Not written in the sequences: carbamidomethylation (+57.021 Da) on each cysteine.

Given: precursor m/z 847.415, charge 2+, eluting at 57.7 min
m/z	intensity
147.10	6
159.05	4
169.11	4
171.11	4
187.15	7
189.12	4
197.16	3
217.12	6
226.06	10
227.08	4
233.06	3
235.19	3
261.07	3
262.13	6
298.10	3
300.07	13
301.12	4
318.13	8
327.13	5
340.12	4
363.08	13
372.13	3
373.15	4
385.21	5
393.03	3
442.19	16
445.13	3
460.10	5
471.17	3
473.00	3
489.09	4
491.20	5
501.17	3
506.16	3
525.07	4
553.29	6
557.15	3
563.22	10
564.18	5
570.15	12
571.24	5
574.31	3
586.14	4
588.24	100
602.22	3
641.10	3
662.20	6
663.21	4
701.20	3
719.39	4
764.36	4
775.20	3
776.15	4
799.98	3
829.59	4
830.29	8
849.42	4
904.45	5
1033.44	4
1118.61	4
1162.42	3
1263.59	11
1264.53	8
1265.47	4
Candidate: SETITEEELVGLMN[+0.9840]K
Probability: 98%
Next best: none found
Mods: deamidation on N14 | Elemental formula: C71H120N16O29S | Intensity explained: 24% | Bonds covered: 11 of 14 | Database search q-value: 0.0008 | Observed mass: 1692.815 Da
Explained peaks: 147.10 y1, 189.12 a2, 217.12 b2, 262.13 y2, 300.07 b3-18, 318.13 b3, 393.03 y3, 506.16 y4, 563.22 y5, 564.18 y5 isotope, 662.20 y6, 904.45 y8, 1033.44 y9, 1263.59 y11, 1264.53 y11 isotope

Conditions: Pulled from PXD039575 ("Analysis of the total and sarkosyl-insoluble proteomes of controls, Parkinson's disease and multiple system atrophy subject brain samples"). Derived from Homo sapiens. The sample: material: post-mortem brain tissue. Proteolysis was carried out with trypsin. Fragmentation: HCD; instrument: Orbitrap Fusion Lumos. Fragment tolerance: 0.5 m/z.